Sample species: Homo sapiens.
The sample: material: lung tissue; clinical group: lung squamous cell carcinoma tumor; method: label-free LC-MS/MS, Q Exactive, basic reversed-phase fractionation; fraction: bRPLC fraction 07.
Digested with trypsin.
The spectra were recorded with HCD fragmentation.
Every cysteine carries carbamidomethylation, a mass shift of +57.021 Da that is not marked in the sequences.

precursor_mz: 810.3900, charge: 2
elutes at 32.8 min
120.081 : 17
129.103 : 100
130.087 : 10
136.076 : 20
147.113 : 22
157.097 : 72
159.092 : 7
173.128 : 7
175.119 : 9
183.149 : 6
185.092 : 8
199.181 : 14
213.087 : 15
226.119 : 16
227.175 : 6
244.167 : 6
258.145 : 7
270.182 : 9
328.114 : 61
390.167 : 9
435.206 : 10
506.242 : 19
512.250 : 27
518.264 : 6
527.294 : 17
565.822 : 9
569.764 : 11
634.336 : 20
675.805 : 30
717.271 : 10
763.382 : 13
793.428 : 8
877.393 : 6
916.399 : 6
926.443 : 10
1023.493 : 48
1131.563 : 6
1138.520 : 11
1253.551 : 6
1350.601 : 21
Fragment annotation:
- 147.113: y1
- 435.206: y3
- 506.242: y4
- 634.336: y5
- 763.382: y6
- 926.443: y7
- 1023.493: y8
- 512.250: y8++
- 1138.520: y9
- 569.764: y9++
- 1253.551: y10
- 1350.601: y11
- 675.805: y11++
- 157.097: b1
- 270.182: b2
- 130.087: y1-NH3
- 258.145: y2-NH3
- 129.103: a1
- 185.092: internal-PD-CO
- 213.087: internal-PD
- 328.114: internal-PDD
- 390.167: internal-PYE
- 518.264: internal-PYEK
- 717.271: internal-PDDPYE
- 136.076: imm(Y)
Putative peptide: [Carbamyl]-LLPDDPYEKACQK
How sure: almost certain
Calculated mass: 1618.7661 Da
Precursor mass error: -0.4 ppm
Cleavages seen: 11 of 12
Residues the ladder does not order: C11-Q12